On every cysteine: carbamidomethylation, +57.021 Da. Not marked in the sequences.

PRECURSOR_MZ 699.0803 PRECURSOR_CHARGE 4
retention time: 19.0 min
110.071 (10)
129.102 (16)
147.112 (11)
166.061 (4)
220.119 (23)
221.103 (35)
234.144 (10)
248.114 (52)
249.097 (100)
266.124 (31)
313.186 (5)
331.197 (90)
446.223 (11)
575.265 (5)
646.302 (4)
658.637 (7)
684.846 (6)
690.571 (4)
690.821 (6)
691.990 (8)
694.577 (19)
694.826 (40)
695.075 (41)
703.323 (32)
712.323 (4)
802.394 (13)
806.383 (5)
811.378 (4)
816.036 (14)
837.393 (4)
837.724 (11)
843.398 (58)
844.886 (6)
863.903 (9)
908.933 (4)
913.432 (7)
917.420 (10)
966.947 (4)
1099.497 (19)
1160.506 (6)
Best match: QHPGANEKDKSQQGKNEDVGAEDPSK, probability 99%
PTMs: none; Elemental formula: C113H181N37O46; Theoretical neutral mass: 2792.2961 Da; Error: -1.4 ppm; Intensity explained: 76%; Bonds covered: 13 of 25; From protein: Pituitary homeobox 2 (PITX2, Q99697); Taxon: Homo sapiens; Order taken from the database: Q1-H2, P3-D9, S11-K15, N16-E17
Ion assignments:
y1 +K	147.112
y2 +S	234.144
y3 +P	331.197
y4 +D	446.223
y5 +E	575.265
y6 +A	646.302
y7 +G	703.323
y8 +V	802.394
y9 +D	917.420
y11 +NE	1160.506
y16++	844.886
y17++ +K	908.933
y24+++	843.398
b2 +QH	266.124
y1-H2O	129.102
y3-H2O	313.186
b2-H2O	248.114
b2-NH3	249.097
p-H2O++++	694.577
p-NH3++++	694.826
H immonium	110.071
p-NH3++++ isotope	695.075

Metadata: The sample originates from Homo sapiens. The study tests whether neural progenitor cells derived from patient induced pluripotent stem cells model a homoplasmic MT-ATP6 mitochondrial DNA mutation, and uses them for phenotype-based drug screening. The proteomics runs profile seven cell samples, each measured as a single unfractionated run and as strong cation exchange fractions. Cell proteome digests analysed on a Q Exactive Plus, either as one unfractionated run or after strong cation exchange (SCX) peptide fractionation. Recorded for this sample: method: strong cation exchange fractionation; extract: strong cation exchange peptide fraction; fraction: SCX fraction 5. Digestion: trypsin. For these spectra the fragmentation method was HCD.